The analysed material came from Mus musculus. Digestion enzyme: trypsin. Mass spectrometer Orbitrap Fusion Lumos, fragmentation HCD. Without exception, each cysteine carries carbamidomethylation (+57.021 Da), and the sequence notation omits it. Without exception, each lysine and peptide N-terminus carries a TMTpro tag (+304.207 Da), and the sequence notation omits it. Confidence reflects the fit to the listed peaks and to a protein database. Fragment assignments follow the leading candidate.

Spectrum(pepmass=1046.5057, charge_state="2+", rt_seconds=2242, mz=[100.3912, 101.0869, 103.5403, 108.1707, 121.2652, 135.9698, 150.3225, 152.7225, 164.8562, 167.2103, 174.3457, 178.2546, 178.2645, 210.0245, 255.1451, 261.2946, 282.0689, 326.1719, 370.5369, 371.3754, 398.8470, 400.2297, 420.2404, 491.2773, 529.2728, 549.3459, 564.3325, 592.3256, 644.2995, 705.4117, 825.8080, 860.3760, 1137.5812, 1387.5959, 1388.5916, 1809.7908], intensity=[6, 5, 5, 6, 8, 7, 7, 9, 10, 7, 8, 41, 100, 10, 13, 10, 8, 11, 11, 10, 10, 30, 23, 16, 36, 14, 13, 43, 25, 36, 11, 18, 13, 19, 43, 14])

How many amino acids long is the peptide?
Number of residues: 17.

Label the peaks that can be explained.
y4 400.2297
y5 +E 529.2728
y6 +D 644.2995
y8 +TD 860.3760
y13 1387.5959
b1 +D 420.2404
b2 +A 491.2773
b3 +T 592.3256
b4 +I 705.4117
y2-NH3 255.1451
a3 564.3325
internal PVE 326.1719

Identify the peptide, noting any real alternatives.
DATIPVESDTDDEGAPR
Posterior probability: 99%
Alternatives: none

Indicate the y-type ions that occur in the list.
y4, y5, y6, y8 and y13.

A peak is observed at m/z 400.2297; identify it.
The ion y4 gives the peak at m/z 400.2297; it corresponds to the last 4 residues (GAPR), charge 1+.